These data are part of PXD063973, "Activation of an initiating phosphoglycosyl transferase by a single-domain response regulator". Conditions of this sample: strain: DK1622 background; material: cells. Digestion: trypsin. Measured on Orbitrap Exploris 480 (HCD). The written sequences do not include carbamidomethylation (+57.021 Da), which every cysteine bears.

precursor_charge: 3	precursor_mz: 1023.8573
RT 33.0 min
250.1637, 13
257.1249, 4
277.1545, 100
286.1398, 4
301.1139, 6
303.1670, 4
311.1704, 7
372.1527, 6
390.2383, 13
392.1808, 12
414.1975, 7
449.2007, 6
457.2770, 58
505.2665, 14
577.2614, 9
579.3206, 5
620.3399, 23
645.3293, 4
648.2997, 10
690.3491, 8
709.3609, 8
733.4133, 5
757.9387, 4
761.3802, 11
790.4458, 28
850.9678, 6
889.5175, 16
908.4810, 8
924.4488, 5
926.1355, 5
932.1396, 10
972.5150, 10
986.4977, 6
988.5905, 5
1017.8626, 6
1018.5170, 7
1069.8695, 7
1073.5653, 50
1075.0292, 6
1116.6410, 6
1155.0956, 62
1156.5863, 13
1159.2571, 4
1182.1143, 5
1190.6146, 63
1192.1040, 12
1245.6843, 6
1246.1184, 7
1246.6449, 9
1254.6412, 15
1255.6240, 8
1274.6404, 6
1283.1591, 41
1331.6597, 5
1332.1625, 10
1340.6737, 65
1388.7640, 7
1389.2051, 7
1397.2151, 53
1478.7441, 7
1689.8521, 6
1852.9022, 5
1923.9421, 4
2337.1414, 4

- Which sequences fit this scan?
  IYLDGQAYTTQDADRIEQVVGLYPNVK (99%)

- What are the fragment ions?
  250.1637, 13 unassigned
257.1249, 4 internal GQA
277.1545, 100 b2
286.1398, 4 internal LDG
301.1139, 6 internal DGQ
303.1670, 4 unassigned
311.1704, 7 internal PNV
372.1527, 6 internal DGQA
390.2383, 13 b3
392.1808, 12 internal YLD
414.1975, 7 internal LDGQ
449.2007, 6 internal YLDG
457.2770, 58 y4
505.2665, 14 b4
577.2614, 9 unassigned
579.3206, 5 unassigned
620.3399, 23 y5
645.3293, 4 unassigned
648.2997, 10 unassigned
690.3491, 8 b6
709.3609, 8 unassigned
733.4133, 5 unassigned
757.9387, 4 y13++
761.3802, 11 b7
790.4458, 28 y7
850.9678, 6 y15++
889.5175, 16 y8
908.4810, 8 y16++
924.4488, 5 b8
926.1355, 5 unassigned
932.1396, 10 unassigned
972.5150, 10 y17++
986.4977, 6 unassigned
988.5905, 5 y9
1017.8626, 6 prec-H2O+++
1018.5170, 7 unassigned
1069.8695, 7 unassigned
1073.5653, 50 y19++
1075.0292, 6 unassigned
1116.6410, 6 y10
1155.0956, 62 y20++
1156.5863, 13 unassigned
1159.2571, 4 unassigned
1182.1143, 5 y21-NH3++
1190.6146, 63 y21++
1192.1040, 12 unassigned
1245.6843, 6 y11
1246.1184, 7 y22-NH3++
1246.6449, 9 unassigned
1254.6412, 15 y22++
1255.6240, 8 unassigned
1274.6404, 6 y23-NH3++
1283.1591, 41 y23++
1331.6597, 5 y24-H2O++
1332.1625, 10 y24-NH3++
1340.6737, 65 y24++
1388.7640, 7 unassigned
1389.2051, 7 unassigned
1397.2151, 53 y25++
1478.7441, 7 y26++
1689.8521, 6 unassigned
1852.9022, 5 unassigned
1923.9421, 4 unassigned
2337.1414, 4 b21

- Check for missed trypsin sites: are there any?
  Yes, 1; the enzyme did not cut after R15.

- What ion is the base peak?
  The ion b2 accounts for m/z 277.1545: the first 2 residues (IY), charge 1+.

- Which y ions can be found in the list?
  y4, y5, y7, y8, y9, y10, y11, y13, y15, y16, y17, y19, y20, y21, y22, y23, y24, y25 and y26.

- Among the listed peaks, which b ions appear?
  b2, b3, b4, b6, b7, b8 and b21.